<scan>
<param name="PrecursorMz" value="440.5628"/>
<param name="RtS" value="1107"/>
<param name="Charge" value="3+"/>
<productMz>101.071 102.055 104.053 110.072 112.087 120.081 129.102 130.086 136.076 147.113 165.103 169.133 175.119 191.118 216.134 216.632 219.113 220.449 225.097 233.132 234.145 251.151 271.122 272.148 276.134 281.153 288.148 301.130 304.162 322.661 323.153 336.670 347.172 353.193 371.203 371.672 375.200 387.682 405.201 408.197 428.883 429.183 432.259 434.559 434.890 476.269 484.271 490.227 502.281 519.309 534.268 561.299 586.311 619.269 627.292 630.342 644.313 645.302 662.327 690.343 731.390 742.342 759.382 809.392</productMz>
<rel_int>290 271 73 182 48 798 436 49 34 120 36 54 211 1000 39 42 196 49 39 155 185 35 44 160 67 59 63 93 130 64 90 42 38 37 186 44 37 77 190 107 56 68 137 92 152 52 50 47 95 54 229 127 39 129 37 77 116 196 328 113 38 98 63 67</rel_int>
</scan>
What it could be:
1. MRLTQEEKER (prob. 99%)
Mods: none
Calculated monoisotopic mass: 1318.6663 Da
Precursor mass error: +0.2 ppm
Matched intensity: 29%
Backbone bonds with an ion: 7 of 9
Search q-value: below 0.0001
Order not shown by the fragments: M1-R2, L3-T4
Identified fragments: {"101.071": "imm. Q", "102.055": "imm. E", "104.053": "imm. M", "112.087": "imm. R-NH3", "175.119": "y1", "216.632": "y3++", "271.122": "b2-NH3", "272.148": "y4-H2O++", "281.153": "y4++", "288.148": "b2", "304.162": "y2", "336.670": "y5-H2O++", "432.259": "y3", "434.559": "precursor-H2O+++", "434.890": "precursor-NH3+++", "484.271": "b4-H2O", "502.281": "b4", "561.299": "y4", "586.311": "y9-NH3++", "630.342": "b5", "690.343": "y5", "731.390": "a6", "759.382": "b6"}
Likely co-fragmented peptide: AFQYHSK, charge 2, m/z 440.72; its peaks: y1 147.113, b2 219.113, y2 234.145, b3 347.172, y3 371.203, y4 534.268, y5 662.327, y6 809.392

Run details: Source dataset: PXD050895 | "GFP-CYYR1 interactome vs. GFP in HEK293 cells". The sample material stems from Homo sapiens. Conditions of this sample: strain: HEK293; material: cell lysate; extract: GFP-Trap affinity pull-down. The proteins were cleaved with trypsin. Tandem mass spectra were obtained on Q Exactive HF-X by means of HCD fragmentation.